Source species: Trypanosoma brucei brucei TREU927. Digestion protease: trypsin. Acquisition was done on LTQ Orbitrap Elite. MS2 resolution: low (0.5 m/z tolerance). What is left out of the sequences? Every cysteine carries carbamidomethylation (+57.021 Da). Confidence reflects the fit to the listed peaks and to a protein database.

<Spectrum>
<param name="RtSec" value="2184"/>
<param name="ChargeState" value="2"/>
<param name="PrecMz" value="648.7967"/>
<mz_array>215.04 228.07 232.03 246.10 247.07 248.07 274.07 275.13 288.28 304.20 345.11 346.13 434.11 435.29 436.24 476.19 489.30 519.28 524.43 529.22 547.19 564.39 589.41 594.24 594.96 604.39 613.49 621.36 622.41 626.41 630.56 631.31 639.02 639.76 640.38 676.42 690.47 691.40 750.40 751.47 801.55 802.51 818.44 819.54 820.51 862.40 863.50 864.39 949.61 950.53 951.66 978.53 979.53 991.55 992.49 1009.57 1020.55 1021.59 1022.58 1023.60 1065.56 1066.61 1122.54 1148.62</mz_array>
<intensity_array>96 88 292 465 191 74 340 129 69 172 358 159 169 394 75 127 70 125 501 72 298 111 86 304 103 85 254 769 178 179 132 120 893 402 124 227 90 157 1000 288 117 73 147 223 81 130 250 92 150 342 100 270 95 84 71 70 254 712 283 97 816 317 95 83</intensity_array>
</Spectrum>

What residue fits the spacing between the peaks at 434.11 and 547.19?
The spacing of 113.08 matches leucine or isoleucine (L/I), whose residue mass is 113.08.

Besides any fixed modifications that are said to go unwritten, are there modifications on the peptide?
No, none to report.

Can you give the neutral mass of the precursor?
1295.579 Da; that is (m/z − 1.00728) times 2.

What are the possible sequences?
- ACSDIEGEFLR | confident, 99%

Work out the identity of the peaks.
750.40 -> y6, 1065.56 -> y9, 621.36 -> y5, 639.76 -> parent-H2O++, 435.29 -> y3, 1066.61 -> y9 13C, 547.19 -> b5, 232.03 -> b2, 751.47 -> y6 13C, 978.53 -> y8, 613.49 -> y10++, 863.50 -> y7, 676.42 -> b6, 622.41 -> y5 13C, 434.11 -> b4, 862.40 -> b8, 519.28 -> a5, 564.39 -> y4, 1122.54 -> b10, 979.53 -> y8 13C, 864.39 -> y7 13C, 604.39 -> y5-NH3 or y10-H2O++, 436.24 -> y3 13C, 529.22 -> b5-H2O, 1009.57 -> b9, 288.28 -> y2

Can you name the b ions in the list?
b2, b4, b5, b6, b8, b9 and b10.

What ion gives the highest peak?
m/z 750.40 corresponds to y6, i.e. the last 6 residues (EGEFLR), charge 1+.

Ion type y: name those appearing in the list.
y2, y3, y4, y5, y6, y7, y8, y9 and y10.

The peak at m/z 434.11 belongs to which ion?
The ion b4 accounts for m/z 434.11: the first 4 residues (ACSD), charge 1+.